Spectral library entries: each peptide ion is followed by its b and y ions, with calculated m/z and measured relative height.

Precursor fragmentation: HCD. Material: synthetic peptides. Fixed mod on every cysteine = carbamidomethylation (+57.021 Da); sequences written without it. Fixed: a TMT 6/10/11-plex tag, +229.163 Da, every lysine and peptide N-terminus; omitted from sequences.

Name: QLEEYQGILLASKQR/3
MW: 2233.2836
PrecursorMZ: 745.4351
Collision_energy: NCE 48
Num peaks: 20
175.119 330 y1
303.178 80 y2
358.229 999 b1
409.756 20 y5++
466.298 30 y6++
471.313 500 b2
522.840 20 y7++
600.355 779 b3
660.435 30 y3
729.398 979 b4
747.467 80 y4
818.505 140 y5
892.461 210 b5
931.589 140 y6
1020.520 120 b6
1044.673 110 y7
1077.541 170 b7
1157.757 20 y8
1214.778 70 y9
1342.837 30 y10

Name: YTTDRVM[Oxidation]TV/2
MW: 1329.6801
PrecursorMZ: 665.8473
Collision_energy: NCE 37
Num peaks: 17
118.086 67 y1
219.134 400 y2
366.169 67 y3
393.234 533 b1
433.732 833 b5++
483.266 166 b6++
494.281 266 b2
556.784 67 b7++
595.329 300 b3
607.308 133 b8++
621.339 233 y5
710.356 999 b4
837.413 67 y7
866.457 33 b5
938.461 133 y8
965.525 33 b6
1112.561 500 b7

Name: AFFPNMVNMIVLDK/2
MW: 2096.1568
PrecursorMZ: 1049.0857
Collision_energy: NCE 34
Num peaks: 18
301.207 420 b1
376.276 999 y1
448.276 669 b2
491.303 210 y2
595.344 619 b3
604.387 230 y3
692.397 30 b4
703.455 200 y4
806.440 130 b5
816.539 110 y5
937.480 120 b6
947.580 80 y6
1036.549 70 b7
1061.623 90 y7
1150.592 50 b8
1160.691 50 y8
1281.632 40 b9
1502.827 60 y11

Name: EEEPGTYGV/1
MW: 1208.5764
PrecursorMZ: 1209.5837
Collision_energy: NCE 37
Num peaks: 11
175.108 20 y2
338.171 40 y3
359.213 589 b1
488.255 999 b2
593.293 130 y6
617.298 859 b3
714.351 120 b4
771.372 170 b5
872.420 100 b6
1035.483 30 b7
1092.505 30 b8

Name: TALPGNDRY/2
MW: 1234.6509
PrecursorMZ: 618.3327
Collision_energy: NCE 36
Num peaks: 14
182.081 70 y1
331.218 240 b1
338.182 549 y2
402.255 679 b2
453.209 30 y3
515.339 999 b3
527.796 180 b8++
624.274 50 y5
669.413 110 b5
721.326 500 y6
783.456 100 b6
834.410 150 y7
898.483 350 b7
905.448 250 y8